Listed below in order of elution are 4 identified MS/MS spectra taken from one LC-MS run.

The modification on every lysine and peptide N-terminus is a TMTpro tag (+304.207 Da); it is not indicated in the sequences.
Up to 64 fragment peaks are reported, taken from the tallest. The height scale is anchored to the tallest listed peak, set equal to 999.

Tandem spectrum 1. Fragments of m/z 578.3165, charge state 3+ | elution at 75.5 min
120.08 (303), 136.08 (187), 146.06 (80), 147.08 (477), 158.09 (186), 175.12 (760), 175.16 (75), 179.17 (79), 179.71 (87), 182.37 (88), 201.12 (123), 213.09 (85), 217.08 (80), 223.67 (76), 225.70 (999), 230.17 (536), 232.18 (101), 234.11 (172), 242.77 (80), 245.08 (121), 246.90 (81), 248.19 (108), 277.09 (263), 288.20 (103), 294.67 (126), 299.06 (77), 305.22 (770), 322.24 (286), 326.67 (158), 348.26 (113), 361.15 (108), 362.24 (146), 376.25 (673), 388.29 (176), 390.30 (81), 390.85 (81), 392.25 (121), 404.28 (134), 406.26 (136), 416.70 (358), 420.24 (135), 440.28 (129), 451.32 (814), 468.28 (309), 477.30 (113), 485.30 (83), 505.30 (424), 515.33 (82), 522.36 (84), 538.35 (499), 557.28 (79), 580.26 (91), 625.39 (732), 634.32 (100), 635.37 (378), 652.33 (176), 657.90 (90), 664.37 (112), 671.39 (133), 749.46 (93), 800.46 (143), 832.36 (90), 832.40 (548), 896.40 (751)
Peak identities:
m/z 305.22: cleaved tag
m/z 348.26: a1
m/z 376.25: b1
m/z 451.32: y1
m/z 477.30: a2
m/z 505.30: b2
m/z 538.35: y2
m/z 625.39: y3
m/z 634.32: b3-H2O
m/z 652.33: b3
m/z 832.40: b5-CH4SO
m/z 896.40: b5
Candidate: AEM(ox)EDLVSSK, probability 99%
Error: +3.8 ppm; Bond coverage: 7 of 9; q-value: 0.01; From protein: Myosin-11 (Fragments) (Myh11, Q63862); Position in protein: 866-875; Order not shown by the fragments: E4-D5, L6-V7

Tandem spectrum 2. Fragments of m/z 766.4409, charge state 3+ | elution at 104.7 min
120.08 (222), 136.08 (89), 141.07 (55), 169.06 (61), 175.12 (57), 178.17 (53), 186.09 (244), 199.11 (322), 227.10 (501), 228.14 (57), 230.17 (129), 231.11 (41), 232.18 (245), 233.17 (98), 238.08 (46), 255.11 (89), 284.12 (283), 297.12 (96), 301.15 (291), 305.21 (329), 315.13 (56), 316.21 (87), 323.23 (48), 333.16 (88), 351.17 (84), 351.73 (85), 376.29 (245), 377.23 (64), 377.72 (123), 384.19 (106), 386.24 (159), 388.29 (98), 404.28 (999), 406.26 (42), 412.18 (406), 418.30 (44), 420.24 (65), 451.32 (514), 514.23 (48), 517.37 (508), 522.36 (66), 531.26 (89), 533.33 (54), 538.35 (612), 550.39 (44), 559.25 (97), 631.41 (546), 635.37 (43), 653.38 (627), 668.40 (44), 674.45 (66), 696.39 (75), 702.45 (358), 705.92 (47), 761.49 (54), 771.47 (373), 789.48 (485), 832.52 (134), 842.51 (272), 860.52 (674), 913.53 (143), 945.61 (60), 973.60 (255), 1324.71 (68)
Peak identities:
m/z 120.08: Imm-F
m/z 186.09: internal-NA
m/z 199.11: internal-PE-CO
m/z 227.10: internal-PE
m/z 228.14: internal-LN
m/z 284.12: internal-PEG
m/z 297.12: internal-EGQ-H2O
m/z 305.21: cleaved tag
m/z 315.13: internal-EGQ
m/z 333.16: internal-GQF
m/z 376.29: a1
m/z 404.28: b1
m/z 412.18: internal-PEGQ
m/z 451.32: y1
m/z 517.37: b2
m/z 538.35: y2
m/z 559.25: internal-PEGQF
m/z 631.41: b3
m/z 635.37: y3-H2O
m/z 653.38: y3
m/z 674.45: a4
m/z 702.45: b4
m/z 761.49: a5
m/z 771.47: b5-H2O
m/z 789.48: b5
m/z 832.52: a6
m/z 842.51: b6-H2O
m/z 860.52: b6
m/z 913.53: y5
m/z 945.61: a7
m/z 973.60: b7
m/z 1324.71: y9
Candidate: VLNASAIPEGQFIDSK, probability 99%
Error: +3.7 ppm; Bond coverage: 11 of 15; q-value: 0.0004; Order not shown by the fragments: P8-Q11, F12-I13

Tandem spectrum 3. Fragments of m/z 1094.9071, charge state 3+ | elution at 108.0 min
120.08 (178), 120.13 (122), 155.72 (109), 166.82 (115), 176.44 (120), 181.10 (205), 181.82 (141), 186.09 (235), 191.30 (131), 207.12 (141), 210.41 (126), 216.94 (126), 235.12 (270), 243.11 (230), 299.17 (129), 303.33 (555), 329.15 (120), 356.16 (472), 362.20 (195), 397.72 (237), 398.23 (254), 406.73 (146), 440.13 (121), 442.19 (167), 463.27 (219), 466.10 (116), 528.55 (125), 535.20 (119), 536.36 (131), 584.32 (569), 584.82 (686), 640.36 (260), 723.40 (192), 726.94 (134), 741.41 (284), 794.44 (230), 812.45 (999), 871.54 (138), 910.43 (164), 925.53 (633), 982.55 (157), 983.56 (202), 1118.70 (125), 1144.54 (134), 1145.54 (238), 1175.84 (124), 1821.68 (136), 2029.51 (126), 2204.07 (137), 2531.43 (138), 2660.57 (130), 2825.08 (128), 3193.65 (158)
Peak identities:
m/z 120.08: Imm-F
m/z 243.11: internal-GQG
m/z 299.17: internal-LGQ
m/z 356.16: y3
m/z 442.19: internal-PDTQ
m/z 640.36: b3
m/z 723.40: b4-H2O
m/z 741.41: b4
m/z 794.44: b5-H2O
m/z 812.45: b5
m/z 910.43: y8
m/z 925.53: b6
m/z 982.55: b7
m/z 1144.54: y10
Candidate: TYATALGQGAFLPTELSLPHPDTQIHAE, probability 90%
Error: +3.1 ppm; Bond coverage: 8 of 27; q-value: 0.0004; Order not shown by the fragments: T1-A3, Q8-L18, P19-H20, P21-I25, H26-E28

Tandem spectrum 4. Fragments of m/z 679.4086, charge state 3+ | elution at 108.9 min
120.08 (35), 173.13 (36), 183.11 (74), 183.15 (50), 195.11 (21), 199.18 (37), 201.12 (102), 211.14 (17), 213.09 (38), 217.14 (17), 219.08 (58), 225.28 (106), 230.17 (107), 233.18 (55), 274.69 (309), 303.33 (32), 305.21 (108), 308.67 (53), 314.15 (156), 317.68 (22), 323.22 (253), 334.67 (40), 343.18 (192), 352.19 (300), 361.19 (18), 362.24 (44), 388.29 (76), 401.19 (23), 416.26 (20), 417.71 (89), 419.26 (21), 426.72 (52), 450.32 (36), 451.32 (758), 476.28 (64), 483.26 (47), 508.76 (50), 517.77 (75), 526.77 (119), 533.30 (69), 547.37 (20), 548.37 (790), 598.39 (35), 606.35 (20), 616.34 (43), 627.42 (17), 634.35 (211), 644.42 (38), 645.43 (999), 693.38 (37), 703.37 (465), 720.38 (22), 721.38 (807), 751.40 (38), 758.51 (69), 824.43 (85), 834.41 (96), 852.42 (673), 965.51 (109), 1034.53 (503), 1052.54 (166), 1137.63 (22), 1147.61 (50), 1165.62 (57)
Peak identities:
m/z 173.13: internal-IS-CO
m/z 183.11: internal-IS-H2O
m/z 183.15: internal-IP-CO
m/z 195.11: internal-PP
m/z 201.12: internal-IS
m/z 211.14: internal-IP
m/z 219.08: internal-SM
m/z 274.69: y2²⁺
m/z 305.21: cleaved tag
m/z 323.22: y3²⁺
m/z 362.24: b1
m/z 451.32: y1
m/z 476.28: b2
m/z 533.30: b3
m/z 548.37: y2
m/z 606.35: a4
m/z 616.34: b4-H2O
m/z 627.42: y3-H2O
m/z 634.35: b4
m/z 645.43: y3
m/z 693.38: a5
m/z 703.37: b5-H2O
m/z 721.38: b5
m/z 758.51: y4
m/z 824.43: a6
m/z 834.41: b6-H2O
m/z 852.42: b6
m/z 965.51: b7
m/z 1034.53: b8-H2O
m/z 1052.54: b8
m/z 1137.63: a9
m/z 1147.61: b9-H2O
m/z 1165.62: b9
Candidate: GNGTSMISLIIPPK, probability 99%
Error: +2.1 ppm; Bond coverage: 13 of 13; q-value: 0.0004; From protein: Eukaryotic peptide chain release factor subunit 1 (Etf1, Q5U2Q7); Position in protein: 29-42; Order not shown by the fragments: none

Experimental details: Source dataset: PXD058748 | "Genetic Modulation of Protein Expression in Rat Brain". Species sampled: Rattus norvegicus. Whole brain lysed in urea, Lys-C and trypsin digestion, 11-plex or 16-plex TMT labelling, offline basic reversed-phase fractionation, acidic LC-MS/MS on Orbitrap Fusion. The sample: material: whole brain. Protease used: trypsin. Fragment spectra were generated by HCD and measured on Orbitrap Fusion.